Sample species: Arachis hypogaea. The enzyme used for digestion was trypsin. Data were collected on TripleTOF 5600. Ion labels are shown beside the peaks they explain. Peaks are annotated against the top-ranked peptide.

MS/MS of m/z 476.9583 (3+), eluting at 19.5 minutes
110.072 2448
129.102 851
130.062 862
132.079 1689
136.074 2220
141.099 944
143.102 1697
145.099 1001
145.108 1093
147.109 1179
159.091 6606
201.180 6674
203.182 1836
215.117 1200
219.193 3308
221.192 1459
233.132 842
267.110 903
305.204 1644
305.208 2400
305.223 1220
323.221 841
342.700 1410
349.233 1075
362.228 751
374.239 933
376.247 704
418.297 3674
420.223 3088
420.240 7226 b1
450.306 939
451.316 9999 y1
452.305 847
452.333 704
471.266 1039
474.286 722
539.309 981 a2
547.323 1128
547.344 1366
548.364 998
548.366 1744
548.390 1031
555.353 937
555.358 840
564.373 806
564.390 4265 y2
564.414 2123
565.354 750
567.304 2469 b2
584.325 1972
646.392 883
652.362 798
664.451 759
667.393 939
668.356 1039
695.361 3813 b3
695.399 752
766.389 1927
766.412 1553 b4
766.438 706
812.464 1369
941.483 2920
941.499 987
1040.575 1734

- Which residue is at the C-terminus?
  Lysine [K].

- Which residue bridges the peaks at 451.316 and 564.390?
  For a gap of 113.074, the match is leucine or isoleucine (L/I), with residue mass 113.084.

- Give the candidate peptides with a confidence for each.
  (+304.21)-DFQAVLK(+304.21)
Confidence: confident
Alternatives: -

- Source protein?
  t-SNARE coiled-coil homology domain-containing protein (Ahy_Scaffold1g107412, A0A444WVR1), residues 107 to 113 (other genes whose proteins hold it: 4).

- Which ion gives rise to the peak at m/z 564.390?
  m/z 564.390 is identified as y2, representing the last 2 residues (LK), charge 1+.

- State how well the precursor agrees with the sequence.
  The expected m/z is 476.9605, making the error -4.7 ppm.

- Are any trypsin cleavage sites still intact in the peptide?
  None.